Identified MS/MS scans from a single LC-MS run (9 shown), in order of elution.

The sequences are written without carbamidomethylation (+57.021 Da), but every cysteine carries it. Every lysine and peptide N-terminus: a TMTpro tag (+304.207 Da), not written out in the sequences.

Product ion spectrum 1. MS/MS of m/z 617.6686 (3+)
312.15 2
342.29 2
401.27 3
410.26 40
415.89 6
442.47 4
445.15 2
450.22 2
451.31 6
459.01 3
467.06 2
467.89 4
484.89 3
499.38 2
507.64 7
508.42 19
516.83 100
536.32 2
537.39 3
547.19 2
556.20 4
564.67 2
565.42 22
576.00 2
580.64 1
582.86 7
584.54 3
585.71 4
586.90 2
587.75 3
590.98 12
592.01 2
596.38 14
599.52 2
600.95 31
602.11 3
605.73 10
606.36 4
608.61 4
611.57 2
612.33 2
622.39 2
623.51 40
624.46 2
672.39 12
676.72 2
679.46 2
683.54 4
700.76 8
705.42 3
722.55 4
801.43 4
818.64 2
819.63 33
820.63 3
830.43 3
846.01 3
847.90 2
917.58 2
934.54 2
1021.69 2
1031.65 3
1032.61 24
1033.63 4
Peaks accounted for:
* 508.42 = y2
* 623.51 = y3
* 722.55 = y4
* 819.63 = y5
* 410.26 = y5 2+
* 934.54 = y6
* 467.89 = y6 2+
* 1021.69 = y7
* 442.47 = b1
* 499.38 = b2
* 683.54 = b4
* 342.29 = b4 2+
* 415.89 = b5 2+
* 917.58 = b6
* 1032.61 = b7
* 516.83 = b7 2+
* 565.42 = b8 2+
* 672.39 = b10 2+
* 700.76 = b11 2+
* 584.54 = a3
* 624.46 = y3 isotope
* 820.63 = y5 isotope
* 1033.63 = b7 isotope
Call: HGLAM[+15.9949]SDPVDGK
How sure: 0.99
Modified residues: oxidation on M5
Matched intensity: 67%
Bonds covered: 10 of 11
Observed mass: 1849.984 Da

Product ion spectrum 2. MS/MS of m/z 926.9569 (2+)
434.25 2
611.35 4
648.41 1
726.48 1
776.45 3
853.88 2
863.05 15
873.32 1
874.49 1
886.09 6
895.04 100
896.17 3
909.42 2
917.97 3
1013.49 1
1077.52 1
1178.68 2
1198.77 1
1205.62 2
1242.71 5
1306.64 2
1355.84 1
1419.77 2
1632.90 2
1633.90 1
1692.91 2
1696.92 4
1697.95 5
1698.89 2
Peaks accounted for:
* 611.35 = y2
* 726.48 = y3
* 1205.62 = y8
* 1306.64 = y9
* 1419.77 = y10
* 648.41 = b3
* 776.45 = b5
* 1242.71 = b9
* 917.97 = prec-H2O 2+
Call: ELTGAGM[+15.9949]M[+15.9949]DCK
How sure: 0.90
Modified residues: oxidation on M7 and oxidation on M8
Matched intensity: 13%
Bonds covered: 6 of 10
From protein: Elongation factor Ts (tsf, A0A5P2AMX8)
Observed mass: 1851.899 Da

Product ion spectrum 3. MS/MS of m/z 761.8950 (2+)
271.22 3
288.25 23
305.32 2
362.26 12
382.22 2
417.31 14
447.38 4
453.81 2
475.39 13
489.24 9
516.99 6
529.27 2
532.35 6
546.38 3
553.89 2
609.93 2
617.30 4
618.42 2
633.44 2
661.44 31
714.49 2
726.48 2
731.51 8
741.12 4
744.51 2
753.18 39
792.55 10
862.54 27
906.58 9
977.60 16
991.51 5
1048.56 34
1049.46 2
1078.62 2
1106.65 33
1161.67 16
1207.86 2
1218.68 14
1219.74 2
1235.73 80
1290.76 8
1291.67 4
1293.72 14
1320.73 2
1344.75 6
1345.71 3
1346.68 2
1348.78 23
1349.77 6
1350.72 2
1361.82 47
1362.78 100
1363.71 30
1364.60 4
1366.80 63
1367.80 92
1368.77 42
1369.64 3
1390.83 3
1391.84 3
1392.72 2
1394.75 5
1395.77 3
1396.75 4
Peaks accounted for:
* 288.25 = y2
* 417.31 = y3
* 546.38 = y4
* 617.30 = y5
* 731.51 = y6
* 862.54 = y7
* 991.51 = y8
* 1048.56 = y9
* 1161.67 = y10
* 362.26 = b1
* 475.39 = b2
* 532.35 = b3
* 661.44 = b4
* 792.55 = b5
* 906.58 = b6
* 977.60 = b7
* 1106.65 = b8
* 1235.73 = b9
* 1348.78 = b10
* 271.22 = y2-NH3
* 529.27 = y4-NH3
* 714.49 = y6-NH3
* 1218.68 = b9-NH3
* 447.38 = a2
* 1078.62 = a8
* 753.18 = prec-H2O 2+
* 618.42 = y5 isotope
* 1049.46 = y9 isotope
* 1219.74 = b9-NH3 isotope
* 1349.77 = b10 isotope
Call: GLGEMNAEELR
How sure: 0.99
Modified residues: only the fixed ones
Matched intensity: 48%
Bonds covered: 10 of 10
From protein: DNA gyrase subunit B (gyrB, A0A5P2BCX8)
Observed mass: 1521.775 Da

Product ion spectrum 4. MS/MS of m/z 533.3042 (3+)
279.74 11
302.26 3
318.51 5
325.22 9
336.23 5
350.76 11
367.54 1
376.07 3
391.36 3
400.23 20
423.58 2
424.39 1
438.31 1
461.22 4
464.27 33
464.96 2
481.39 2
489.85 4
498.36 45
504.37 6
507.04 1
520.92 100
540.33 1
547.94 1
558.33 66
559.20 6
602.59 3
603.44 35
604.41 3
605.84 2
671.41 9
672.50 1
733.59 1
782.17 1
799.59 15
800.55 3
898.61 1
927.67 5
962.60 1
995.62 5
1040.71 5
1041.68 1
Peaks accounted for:
* 461.22 = y4
* 558.33 = y5
* 279.74 = y5 2+
* 671.41 = y6
* 336.23 = y6 2+
* 400.23 = y7 2+
* 995.62 = y9
* 498.36 = y9 2+
* 504.37 = b2
* 603.44 = b3
* 302.26 = b3 2+
* 350.76 = b4 2+
* 799.59 = b5
* 927.67 = b6
* 464.27 = b6 2+
* 1040.71 = b7
* 520.92 = b7 2+
* 559.20 = y5 isotope
* 604.41 = b3 isotope
* 672.50 = y6 isotope
* 800.55 = b5 isotope
* 1041.68 = b7 isotope
Call: AQVPVQLPDGNR
How sure: 0.99
Modified residues: only the fixed ones
Matched intensity: 90%
Bonds covered: 7 of 11
From protein: DUF3710 domain-containing protein (DEJ46_09705, A0A5P2AR40)
Observed mass: 1596.891 Da

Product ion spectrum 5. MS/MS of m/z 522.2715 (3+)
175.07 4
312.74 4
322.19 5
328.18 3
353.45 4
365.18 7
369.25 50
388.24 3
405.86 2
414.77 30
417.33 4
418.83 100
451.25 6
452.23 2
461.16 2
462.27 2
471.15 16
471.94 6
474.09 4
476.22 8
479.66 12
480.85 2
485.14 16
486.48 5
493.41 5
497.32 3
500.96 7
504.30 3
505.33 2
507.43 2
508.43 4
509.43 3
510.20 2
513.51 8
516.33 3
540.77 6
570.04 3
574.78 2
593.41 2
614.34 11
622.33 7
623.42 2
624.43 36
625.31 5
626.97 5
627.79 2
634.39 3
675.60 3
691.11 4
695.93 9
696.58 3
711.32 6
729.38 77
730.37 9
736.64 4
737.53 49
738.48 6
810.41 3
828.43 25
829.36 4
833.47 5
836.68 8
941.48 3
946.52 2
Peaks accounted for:
* 322.19 = y2
* 485.14 = y3
* 614.34 = y4
* 729.38 = y5
* 365.18 = y5 2+
* 828.43 = y6
* 414.77 = y6 2+
* 941.48 = y7
* 471.15 = y7 2+
* 624.43 = b3
* 737.53 = b4
* 369.25 = b4 2+
* 836.68 = b5
* 418.83 = b5 2+
* 476.22 = b6 2+
* 695.93 = b9 2+
* 810.41 = y6-H2O
* 497.32 = a2
* 625.31 = b3 isotope
* 730.37 = y5 isotope
* 738.48 = b4 isotope
* 829.36 = y6 isotope
Call: GYVLVDEYM[+15.9949]R
How sure: 0.99
Modified residues: oxidation on M9
Matched intensity: 75%
Bonds covered: 7 of 9
From protein: Dihydrolipoyl dehydrogenase (lpdA, A0A5P2AX68)
Observed mass: 1563.793 Da

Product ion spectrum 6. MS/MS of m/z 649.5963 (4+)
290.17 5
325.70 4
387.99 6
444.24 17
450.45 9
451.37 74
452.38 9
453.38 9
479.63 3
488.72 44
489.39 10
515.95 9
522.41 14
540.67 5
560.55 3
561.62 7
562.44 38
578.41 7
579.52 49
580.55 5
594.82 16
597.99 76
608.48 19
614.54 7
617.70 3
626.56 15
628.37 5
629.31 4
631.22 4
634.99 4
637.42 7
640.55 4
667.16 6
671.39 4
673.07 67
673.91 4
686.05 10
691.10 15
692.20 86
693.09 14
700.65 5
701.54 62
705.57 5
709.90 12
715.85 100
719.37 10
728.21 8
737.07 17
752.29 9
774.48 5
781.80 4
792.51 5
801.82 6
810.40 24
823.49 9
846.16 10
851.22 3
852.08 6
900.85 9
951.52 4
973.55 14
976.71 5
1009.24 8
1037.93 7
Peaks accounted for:
* 451.37 = y1
* 522.41 = y2
* 579.52 = y3
* 515.95 = y7 2+
* 608.48 = y9 2+
* 673.07 = y10 2+
* 701.54 = y11 2+
* 737.07 = y12 2+
* 810.40 = y13 2+
* 846.16 = y14 2+
* 705.57 = b4
* 792.51 = b5
* 976.71 = b7
* 597.99 = b9 2+
* 626.56 = b10 2+
* 691.10 = b11 2+
* 719.37 = b12 2+
* 852.08 = b14 2+
* 973.55 = b16 2+
* 1009.24 = b17 2+
* 562.44 = b8 2+ or y3-NH3
* 452.38 = y1 isotope
* 580.55 = y3 isotope
Call: GETLSIAFAGEGQHQDAGAK
How sure: 0.99
Modified residues: only the fixed ones
Matched intensity: 53%
Bonds covered: 15 of 19
From protein: Fe-S cluster assembly protein SufB (sufB, A0A5P2AX96)
Observed mass: 2594.356 Da

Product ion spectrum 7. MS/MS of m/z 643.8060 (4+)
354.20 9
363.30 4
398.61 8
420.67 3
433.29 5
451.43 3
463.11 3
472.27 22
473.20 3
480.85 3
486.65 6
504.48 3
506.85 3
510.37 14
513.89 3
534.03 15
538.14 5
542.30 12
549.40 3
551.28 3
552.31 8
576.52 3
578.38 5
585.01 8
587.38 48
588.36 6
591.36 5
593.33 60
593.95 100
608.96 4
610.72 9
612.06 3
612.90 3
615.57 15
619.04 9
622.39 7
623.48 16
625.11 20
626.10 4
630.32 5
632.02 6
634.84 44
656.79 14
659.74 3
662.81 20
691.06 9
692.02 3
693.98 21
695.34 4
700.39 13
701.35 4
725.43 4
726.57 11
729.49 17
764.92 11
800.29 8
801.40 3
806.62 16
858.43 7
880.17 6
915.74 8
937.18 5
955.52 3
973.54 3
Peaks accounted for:
* 472.27 = y4
* 587.38 = y5
* 700.39 = y6
* 858.43 = y8
* 973.54 = y9
* 593.95 = y12 2+
* 578.38 = b3
* 725.43 = b4
* 693.98 = b10 2+
* 729.49 = b11 2+
* 764.92 = b12 2+
* 800.29 = b13 2+
* 585.01 = y12-H2O 2+
* 691.06 = y14-H2O 2+
* 726.57 = y15-H2O 2+
* 806.62 = y16-H2O 2+
* 588.36 = y5 isotope
* 701.35 = y6 isotope
Call: DASM[+15.9949]AM[+15.9949]CALVAAADGTIDPAER
How sure: 0.90
Modified residues: oxidation on M4 and oxidation on M6
Matched intensity: 44%
Bonds covered: 10 of 21
From protein: Tellurite resistance TerB (DEJ46_08475, A0A5P2AS96)
Observed mass: 2571.195 Da

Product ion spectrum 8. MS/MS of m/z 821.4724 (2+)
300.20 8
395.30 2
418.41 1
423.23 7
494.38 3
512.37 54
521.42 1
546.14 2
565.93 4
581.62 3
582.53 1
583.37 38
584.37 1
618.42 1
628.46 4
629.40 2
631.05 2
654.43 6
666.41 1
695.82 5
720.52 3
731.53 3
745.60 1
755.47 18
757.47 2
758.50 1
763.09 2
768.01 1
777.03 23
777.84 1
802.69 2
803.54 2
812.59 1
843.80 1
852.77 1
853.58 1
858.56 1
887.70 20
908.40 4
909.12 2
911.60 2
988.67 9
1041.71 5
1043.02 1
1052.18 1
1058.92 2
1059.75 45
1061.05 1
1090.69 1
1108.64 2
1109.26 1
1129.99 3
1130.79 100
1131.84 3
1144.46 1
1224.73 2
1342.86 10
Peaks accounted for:
* 300.20 = y3
* 512.37 = y5
* 583.37 = y6
* 654.43 = y7
* 755.47 = y8
* 911.60 = y10
* 731.53 = b4
* 887.70 = b6
* 988.67 = b7
* 1059.75 = b8
* 1130.79 = b9
* 1342.86 = b11
* 494.38 = y5-H2O
* 1041.71 = b8-H2O
* 584.37 = y6 isotope
* 1131.84 = b9 isotope
Call: LAELGVTAAPDPLA
How sure: 0.99
Modified residues: only the fixed ones
Matched intensity: 75%
Bonds covered: 6 of 13
From protein: Methionine aminopeptidase (map, A0A5P2AVY4)
Observed mass: 1640.930 Da

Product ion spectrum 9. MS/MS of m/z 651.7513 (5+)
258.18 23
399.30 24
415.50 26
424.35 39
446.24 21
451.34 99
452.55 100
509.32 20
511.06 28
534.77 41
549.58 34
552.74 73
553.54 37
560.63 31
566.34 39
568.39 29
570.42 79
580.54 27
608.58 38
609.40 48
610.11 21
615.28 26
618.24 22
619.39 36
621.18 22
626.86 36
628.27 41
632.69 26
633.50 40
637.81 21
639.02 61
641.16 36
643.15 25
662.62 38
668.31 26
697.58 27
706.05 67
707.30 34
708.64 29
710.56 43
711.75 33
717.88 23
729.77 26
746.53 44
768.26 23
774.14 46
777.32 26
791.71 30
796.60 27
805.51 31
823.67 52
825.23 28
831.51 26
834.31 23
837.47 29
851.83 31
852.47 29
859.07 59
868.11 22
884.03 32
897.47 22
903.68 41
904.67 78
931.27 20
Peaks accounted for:
* 451.34 = y1
* 566.34 = y2
* 710.56 = y4
* 777.32 = y14 2+
* 805.51 = y15 2+
* 633.50 = b3
* 746.53 = b4
* 931.27 = b15 2+
Call: QAEITQEISEIVGGTAALADATAGSDK
How sure: 0.90
Modified residues: only the fixed ones
Matched intensity: 15%
Bonds covered: 8 of 26
From protein: ATP synthase gamma chain (atpG, A0A5P2BMB3)
Observed mass: 3253.720 Da

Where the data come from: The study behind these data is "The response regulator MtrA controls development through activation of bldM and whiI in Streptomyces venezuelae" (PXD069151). Taxonomy: Streptomyces venezuelae. Conditions of this sample: strain: NRRL B-65442; material: mycelium from agar colonies; time: 5 days; mixed channels: wild type and mtrA deletion, each on MYM agar and R2YE agar; genome: NZ_CP018074.1. Enzymatic digestion was performed using trypsin. The peptide ions were fragmented by CID; the mass spectrometer was Orbitrap Eclipse. Fragment m/z values are accurate only to about 0.5.